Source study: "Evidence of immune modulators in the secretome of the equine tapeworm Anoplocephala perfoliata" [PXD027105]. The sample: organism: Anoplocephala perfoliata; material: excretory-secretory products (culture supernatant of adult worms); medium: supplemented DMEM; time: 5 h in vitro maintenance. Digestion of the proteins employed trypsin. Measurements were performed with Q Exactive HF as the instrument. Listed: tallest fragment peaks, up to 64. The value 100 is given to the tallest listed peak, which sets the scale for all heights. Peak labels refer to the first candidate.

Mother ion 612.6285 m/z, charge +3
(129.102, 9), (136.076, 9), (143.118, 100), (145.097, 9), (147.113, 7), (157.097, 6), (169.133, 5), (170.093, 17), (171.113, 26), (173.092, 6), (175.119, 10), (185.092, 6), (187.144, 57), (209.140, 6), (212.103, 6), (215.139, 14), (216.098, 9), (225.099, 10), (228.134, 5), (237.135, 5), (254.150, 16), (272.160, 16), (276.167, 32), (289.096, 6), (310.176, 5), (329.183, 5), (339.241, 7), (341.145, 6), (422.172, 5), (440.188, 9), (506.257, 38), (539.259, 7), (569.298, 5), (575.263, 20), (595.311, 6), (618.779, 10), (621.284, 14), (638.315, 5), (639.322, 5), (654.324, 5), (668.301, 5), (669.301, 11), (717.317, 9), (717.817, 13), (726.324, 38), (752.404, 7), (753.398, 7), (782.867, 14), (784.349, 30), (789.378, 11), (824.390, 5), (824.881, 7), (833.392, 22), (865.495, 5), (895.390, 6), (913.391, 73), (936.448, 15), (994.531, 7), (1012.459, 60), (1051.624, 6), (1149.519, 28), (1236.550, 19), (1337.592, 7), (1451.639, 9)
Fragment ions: 136.076 (immonium Y), 143.118 (a2), 171.113 (b2), 175.119 (y1), 187.144 (int IT-CO), 209.140 (int HV-CO), 215.139 (int IT), 216.098 (int NT), 225.099 (int SH), 228.134 (int IN), 237.135 (int HV), 254.150 (b3-H2O), 272.160 (b3), 276.167 (y2), 329.183 (int TIN), 440.188 (int NTSH), 506.257 (y4), 575.263 (y9++), 618.779 (y10++), 621.284 (y5), 669.301 (y11++), 717.317 (y12-H2O++), 717.817 (y12-NH3++), 726.324 (y12++), 782.867 (y13++), 784.349 (y6), 824.390 (y14-H2O++), 824.881 (y14-NH3++), 833.392 (y14++), 913.391 (y7), 1012.459 (y8), 1149.519 (y9), 1236.550 (y10), 1337.592 (y11), 1451.639 (y12)
Rank 1: GITINTSHVEYDTETR
ID confidence: high
Chemical formula: C77H122N22O30
Calculated mass: 1834.8697 Da
Bond coverage: 13 of 15
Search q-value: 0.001
Order not shown by the fragments: G1-I2, T13-E14